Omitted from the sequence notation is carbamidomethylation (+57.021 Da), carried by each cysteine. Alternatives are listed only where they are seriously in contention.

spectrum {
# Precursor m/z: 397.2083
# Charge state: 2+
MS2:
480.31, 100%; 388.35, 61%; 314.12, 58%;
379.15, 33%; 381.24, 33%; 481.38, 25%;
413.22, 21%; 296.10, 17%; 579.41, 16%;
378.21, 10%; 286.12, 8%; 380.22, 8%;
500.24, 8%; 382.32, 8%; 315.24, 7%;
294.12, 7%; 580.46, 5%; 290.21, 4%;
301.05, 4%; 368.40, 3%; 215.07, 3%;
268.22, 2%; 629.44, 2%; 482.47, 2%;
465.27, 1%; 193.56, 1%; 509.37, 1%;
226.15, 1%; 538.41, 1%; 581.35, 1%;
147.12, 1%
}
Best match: (+27.99)-DAVVSFK
P(correct): 85%
Also possible: n/a
PTMs: formylation on the N-terminus | Formula: C36H56N8O12 | Mass error: +0.3 ppm | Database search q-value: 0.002 | Neutral mass: 792.402 Da | Residues the ladder does not order: D1-A2
Fragment ions: y1 147.12; b2 215.07; a3 286.12; y5^2+ 290.21; y2 294.12; b3-18 296.10; b3 314.12; y3 381.24; y3 13C 382.32; parent-18^2+ 388.35; b4 413.22; y4 480.31; y4 13C 481.38; b5 500.24; y5 579.41; y5 13C 580.46

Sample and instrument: Species of origin: Populus tremula x Populus alba. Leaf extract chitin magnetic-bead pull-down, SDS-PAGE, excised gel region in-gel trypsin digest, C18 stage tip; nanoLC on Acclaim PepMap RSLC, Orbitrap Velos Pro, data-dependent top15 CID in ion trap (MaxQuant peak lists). Experimental condition: strain: INRA 717-1B4; material: leaf; extract: chitin bead affinity pull-down, SDS-PAGE gel slice in-gel tryptic digest. The proteins were cleaved with trypsin. Instrument for these spectra: LTQ Orbitrap Velos. Low-resolution MS/MS; allow 0.5 m/z on fragment masses.